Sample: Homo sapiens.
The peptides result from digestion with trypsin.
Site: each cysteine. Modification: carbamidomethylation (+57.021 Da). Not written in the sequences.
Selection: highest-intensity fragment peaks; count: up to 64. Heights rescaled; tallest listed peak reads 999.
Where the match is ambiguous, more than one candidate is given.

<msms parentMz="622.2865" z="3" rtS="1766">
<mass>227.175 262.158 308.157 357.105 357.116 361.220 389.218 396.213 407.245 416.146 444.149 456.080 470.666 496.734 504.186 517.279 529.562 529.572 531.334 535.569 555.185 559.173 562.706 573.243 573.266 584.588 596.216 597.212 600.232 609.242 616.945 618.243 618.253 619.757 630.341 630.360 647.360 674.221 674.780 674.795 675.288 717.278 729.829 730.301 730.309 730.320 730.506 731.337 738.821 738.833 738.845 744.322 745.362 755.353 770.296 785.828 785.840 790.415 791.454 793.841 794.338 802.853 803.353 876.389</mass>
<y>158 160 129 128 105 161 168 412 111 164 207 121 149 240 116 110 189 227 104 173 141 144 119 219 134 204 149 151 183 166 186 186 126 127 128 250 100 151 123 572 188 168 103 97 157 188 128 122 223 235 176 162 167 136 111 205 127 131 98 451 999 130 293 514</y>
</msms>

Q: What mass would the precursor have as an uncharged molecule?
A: The expression (m/z − 1.00728) × 3 evaluates to 1863.838 Da.

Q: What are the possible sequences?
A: LFQQIY[Phospho]SDGSDEVKR
Est. probability: 0.99
Other candidates: nothing close

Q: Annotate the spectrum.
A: 361.220 (a_3), 389.218 (b_3), 496.734 (y_9 2+), 517.279 (b_4), 531.334 (y_4), 535.569 (y_13 3+), 609.242 (y_10-H2O 2+), 618.253 (y_10 2+), 630.360 (b_5), 674.795 (y_11 2+), 729.829 (y_12-H2O 2+), 730.309 (y_12-NH3 2+), 738.821 (y_12 2+), 790.415 (y_7), 793.841 (y_13-H2O 2+), 794.338 (y_13-NH3 2+), 802.853 (y_13 2+), 876.389 (y_14 2+)